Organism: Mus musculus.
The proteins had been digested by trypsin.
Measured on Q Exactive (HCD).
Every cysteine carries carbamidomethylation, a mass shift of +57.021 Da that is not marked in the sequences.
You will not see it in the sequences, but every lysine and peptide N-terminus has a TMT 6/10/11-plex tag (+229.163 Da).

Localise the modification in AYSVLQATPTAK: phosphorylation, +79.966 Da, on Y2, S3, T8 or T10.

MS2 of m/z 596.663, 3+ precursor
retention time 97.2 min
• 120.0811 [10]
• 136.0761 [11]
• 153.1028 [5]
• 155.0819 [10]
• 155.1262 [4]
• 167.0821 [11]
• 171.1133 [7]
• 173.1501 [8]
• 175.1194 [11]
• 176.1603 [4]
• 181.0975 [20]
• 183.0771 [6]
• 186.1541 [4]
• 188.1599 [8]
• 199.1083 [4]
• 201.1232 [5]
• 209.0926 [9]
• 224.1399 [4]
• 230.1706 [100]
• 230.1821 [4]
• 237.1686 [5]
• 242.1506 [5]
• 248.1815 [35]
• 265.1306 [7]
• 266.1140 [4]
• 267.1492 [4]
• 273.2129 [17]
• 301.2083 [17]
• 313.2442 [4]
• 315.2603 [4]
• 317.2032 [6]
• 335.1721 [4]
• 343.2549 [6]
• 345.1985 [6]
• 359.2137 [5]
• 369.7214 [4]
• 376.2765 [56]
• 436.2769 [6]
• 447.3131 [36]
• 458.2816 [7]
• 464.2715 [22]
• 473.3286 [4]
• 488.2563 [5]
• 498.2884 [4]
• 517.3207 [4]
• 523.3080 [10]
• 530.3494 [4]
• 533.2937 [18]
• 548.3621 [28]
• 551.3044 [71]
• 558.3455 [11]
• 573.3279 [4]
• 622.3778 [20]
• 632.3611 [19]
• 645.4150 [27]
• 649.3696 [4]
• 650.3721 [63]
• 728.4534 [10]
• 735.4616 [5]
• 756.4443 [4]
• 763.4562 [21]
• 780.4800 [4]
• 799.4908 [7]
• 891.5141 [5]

T8 accounts for y3 at 548.3621 and y4 at 645.4150, which T10 cannot do. Fits T8, not S3: b3 at 551.3044, b4 at 650.3721 and b5 at 763.4562. Evidence: b3 at 551.3044, b4 at 650.3721 and b5 at 763.4562. Fits T8. Does not fit Y2. Assigned site T8: AYSVLQAT[+79.9663]PTAK.

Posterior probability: 0.99
Labelled peaks:
| m/z | ion |
|---|---|
| 376.28 | y1 +K |
| 447.31 | y2 +A |
| 548.36 | y3 +T |
| 645.42 | y4 +P |
| 301.21 | b1 +A |
| 464.27 | b2 +Y |
| 551.30 | b3 +S |
| 650.37 | b4 +V |
| 763.46 | b5 +L |
| 891.51 | b6 +Q |
| 530.35 | y3-H2O |
| 728.45 | y5-H3PO4 |
| 799.49 | y6-H3PO4 |
| 533.29 | b3-H2O |
| 632.36 | b4-H2O |
| 273.21 | a1 |
| 436.28 | a2 |
| 523.31 | a3 |
| 622.38 | a4 |
| 735.46 | a5 |
| 171.11 | int PT-CO |
| 181.10 | int PT-H2O |
| 199.11 | int PT |
| 242.15 | int LQ |
| 136.08 | immonium Y |
| 230.17 | whole tag |